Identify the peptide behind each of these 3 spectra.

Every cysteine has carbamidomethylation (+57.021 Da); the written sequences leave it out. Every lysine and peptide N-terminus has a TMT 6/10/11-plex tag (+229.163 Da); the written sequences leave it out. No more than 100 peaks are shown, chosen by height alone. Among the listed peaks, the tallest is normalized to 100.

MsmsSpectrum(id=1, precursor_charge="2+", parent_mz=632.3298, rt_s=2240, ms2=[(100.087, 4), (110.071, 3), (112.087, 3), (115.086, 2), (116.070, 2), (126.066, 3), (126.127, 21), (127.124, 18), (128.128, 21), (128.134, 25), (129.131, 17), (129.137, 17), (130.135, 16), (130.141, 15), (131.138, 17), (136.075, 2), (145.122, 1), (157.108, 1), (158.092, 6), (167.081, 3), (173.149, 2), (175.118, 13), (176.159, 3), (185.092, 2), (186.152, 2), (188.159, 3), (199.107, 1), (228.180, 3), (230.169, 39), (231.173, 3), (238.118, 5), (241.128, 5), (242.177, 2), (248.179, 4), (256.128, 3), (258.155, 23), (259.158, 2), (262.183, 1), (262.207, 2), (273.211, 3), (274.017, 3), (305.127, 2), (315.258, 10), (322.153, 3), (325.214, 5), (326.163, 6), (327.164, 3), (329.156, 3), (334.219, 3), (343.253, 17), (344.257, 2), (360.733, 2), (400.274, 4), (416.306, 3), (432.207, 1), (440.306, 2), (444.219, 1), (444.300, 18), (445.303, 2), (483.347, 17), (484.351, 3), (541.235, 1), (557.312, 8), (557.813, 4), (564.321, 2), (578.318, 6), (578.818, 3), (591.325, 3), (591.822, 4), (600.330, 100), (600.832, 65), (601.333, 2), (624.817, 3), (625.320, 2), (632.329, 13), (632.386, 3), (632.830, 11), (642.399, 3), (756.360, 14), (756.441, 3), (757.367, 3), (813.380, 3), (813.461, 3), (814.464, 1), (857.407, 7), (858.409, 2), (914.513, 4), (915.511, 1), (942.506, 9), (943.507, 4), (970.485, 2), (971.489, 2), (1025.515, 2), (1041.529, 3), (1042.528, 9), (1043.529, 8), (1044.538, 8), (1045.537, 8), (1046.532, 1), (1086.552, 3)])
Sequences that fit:
- LTPTNGEM[Oxidation]R (99%)
Explained peaks: 600.330 is precursor-64(2+); 600.832 is precursor-64(2+) isotope; 230.169 is tag ion; 128.134 is tag reporter; 258.155 is y2-64; 128.128 is tag reporter; 126.127 is tag reporter; 444.300 is b2; 127.124 is tag reporter; 129.131 is tag reporter; 343.253 is b1; 129.137 is tag reporter; 131.138 is tag reporter; 130.135 is tag reporter; 130.141 is tag reporter; 756.360 is y7-64; 175.118 is y1; 632.329 is precursor(2+); 632.830 is precursor(2+) isotope; 315.258 is a1; 942.506 is b7; 857.407 is y8-64; 158.092 is y1-17; 943.507 is b7 isotope; 914.513 is a7; 756.441 is b5; 231.173 is tag ion isotope; 757.367 is y7-64 isotope; 642.399 is b4; 322.153 is y2; 416.306 is a2; 112.087 is imm. R-17; 813.461 is b6; 445.303 is b2 isotope; 259.158 is y2-64 isotope; 344.257 is b1 isotope; 858.409 is y8-64 isotope; 305.127 is y2-17; 601.333 is precursor-64(2+) 2nd isotope; 814.464 is b6 isotope; 157.108 is y1-18; 915.511 is a7 isotope; 444.219 is y4-64

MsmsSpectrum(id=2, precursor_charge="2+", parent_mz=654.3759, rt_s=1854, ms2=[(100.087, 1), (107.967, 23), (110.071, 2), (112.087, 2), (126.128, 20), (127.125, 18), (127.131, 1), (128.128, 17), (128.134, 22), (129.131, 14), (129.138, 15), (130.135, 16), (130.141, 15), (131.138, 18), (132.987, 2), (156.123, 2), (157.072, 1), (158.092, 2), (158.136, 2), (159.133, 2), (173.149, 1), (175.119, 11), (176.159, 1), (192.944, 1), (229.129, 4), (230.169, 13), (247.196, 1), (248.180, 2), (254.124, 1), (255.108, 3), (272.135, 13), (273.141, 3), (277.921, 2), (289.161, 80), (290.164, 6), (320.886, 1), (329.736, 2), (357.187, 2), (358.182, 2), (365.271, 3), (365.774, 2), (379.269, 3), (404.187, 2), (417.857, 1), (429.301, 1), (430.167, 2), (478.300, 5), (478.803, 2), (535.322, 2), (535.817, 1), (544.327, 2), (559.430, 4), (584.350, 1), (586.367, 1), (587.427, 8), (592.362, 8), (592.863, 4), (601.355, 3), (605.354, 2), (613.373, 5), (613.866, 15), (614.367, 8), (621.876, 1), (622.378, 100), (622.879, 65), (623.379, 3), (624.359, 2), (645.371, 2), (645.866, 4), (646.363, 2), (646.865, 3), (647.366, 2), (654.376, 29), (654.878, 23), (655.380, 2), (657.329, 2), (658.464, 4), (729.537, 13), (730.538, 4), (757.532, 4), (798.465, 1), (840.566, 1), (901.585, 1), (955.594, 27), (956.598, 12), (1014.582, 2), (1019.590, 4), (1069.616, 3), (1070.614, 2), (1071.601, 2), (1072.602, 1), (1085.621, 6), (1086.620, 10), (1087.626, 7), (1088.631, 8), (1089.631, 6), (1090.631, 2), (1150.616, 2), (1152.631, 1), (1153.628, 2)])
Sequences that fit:
- KAVM[Oxidation]DNR (99%)
Explained peaks: 622.378 is precursor-64(2+); 289.161 is y2; 622.879 is precursor-64(2+) isotope; 654.376 is precursor(2+); 955.594 is b5-64; 654.878 is precursor(2+) isotope; 128.134 is tag reporter; 126.128 is tag reporter; 127.125 is tag reporter; 131.138 is tag reporter; 128.128 is tag reporter; 130.135 is tag reporter; 130.141 is tag reporter; 129.138 is tag reporter; 129.131 is tag reporter; 729.537 is a3; 272.135 is y2-17; 230.169 is tag ion; 956.598 is b5-64 isotope; 175.119 is y1; 587.427 is b1; 290.164 is y2 isotope; 658.464 is b2; 645.866 is precursor-17(2+); 1019.590 is b5; 730.538 is a3 isotope; 757.532 is b3; 559.430 is a1; 623.379 is precursor-64(2+) 2nd isotope; 657.329 is y6-64; 158.092 is y1-17; 112.087 is imm. R-17; 645.371 is precursor-18(2+); 655.380 is precursor(2+) 2nd isotope; 646.363 is precursor-17(2+) isotope; 404.187 is y3; 840.566 is b4-64; 127.131 is tag reporter

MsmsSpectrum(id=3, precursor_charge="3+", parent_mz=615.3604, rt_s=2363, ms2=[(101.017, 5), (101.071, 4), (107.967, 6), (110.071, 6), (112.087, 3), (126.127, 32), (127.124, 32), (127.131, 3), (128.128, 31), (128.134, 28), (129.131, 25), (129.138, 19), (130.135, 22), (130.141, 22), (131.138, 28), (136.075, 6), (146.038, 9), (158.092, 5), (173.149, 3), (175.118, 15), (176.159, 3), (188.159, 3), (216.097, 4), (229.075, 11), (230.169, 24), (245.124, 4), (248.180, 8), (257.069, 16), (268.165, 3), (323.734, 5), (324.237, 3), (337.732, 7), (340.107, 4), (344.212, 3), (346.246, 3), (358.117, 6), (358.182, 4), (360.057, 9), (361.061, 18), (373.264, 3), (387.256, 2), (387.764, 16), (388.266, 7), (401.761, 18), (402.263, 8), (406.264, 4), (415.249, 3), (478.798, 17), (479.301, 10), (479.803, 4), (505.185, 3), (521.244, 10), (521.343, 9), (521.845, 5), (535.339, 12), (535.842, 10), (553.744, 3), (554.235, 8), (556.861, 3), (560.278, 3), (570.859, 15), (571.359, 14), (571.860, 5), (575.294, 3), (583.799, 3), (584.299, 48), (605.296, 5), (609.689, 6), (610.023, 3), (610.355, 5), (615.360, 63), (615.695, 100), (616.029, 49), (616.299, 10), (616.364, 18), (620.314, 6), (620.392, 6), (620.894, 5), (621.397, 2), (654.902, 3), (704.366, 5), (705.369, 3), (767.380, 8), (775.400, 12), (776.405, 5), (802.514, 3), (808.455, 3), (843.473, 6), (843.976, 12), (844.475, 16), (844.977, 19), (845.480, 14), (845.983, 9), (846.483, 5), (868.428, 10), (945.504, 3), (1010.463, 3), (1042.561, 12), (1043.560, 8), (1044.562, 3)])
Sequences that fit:
- SKQPGIAVSQQSR (99%)
Explained peaks: 615.695 is precursor(3+) isotope; 615.360 is precursor(3+); 616.029 is precursor(3+) 2nd isotope; 127.124 is tag reporter; 126.127 is tag reporter; 128.128 is tag reporter; 131.138 is tag reporter; 128.134 is tag reporter; 129.131 is tag reporter; 230.169 is tag ion; 130.135 is tag reporter; 130.141 is tag reporter; 129.138 is tag reporter; 401.761 is b3(2+); 616.364 is precursor(3+) 3rd isotope; 478.798 is b5(2+); 570.859 is b7(2+); 175.118 is y1; 571.359 is b7(2+) isotope; 535.339 is b6(2+); 1042.561 is y10; 775.400 is y7; 479.301 is b5(2+) isotope; 535.842 is b6(2+) isotope; 1043.560 is y10 isotope; 402.263 is b3(2+) isotope; 337.732 is b2(2+); 609.689 is precursor-17(3+); 620.392 is b8(2+); 158.092 is y1-17; 704.366 is y6; 620.894 is b8(2+) isotope; 605.296 is y5; 610.355 is precursor-17(3+) 2nd isotope; 776.405 is y7 isotope; 571.860 is b7(2+) 2nd isotope; 479.803 is b5(2+) 2nd isotope; 245.124 is y2-17; 101.071 is imm. Q; 945.504 is y9; 610.023 is precursor-17(3+) isotope; 705.369 is y6 isotope; 268.165 is int(PGI); 654.902 is b9-18(2+); 127.131 is tag reporter; 112.087 is imm. R-17; 1044.562 is y10 2nd isotope; 802.514 is b3; 621.397 is b8(2+) 2nd isotope

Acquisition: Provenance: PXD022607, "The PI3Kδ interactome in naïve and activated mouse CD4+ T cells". Species sampled: Mus musculus. Sample conditions: material: CD4+ T cell blasts; extract: streptavidin affinity purification; mixed: p110δ-AviTag vs control pull-down, unstimulated vs TCR-stimulated. The peptides result from digestion with trypsin. Fragment spectra were generated by HCD and measured on Q Exactive Plus.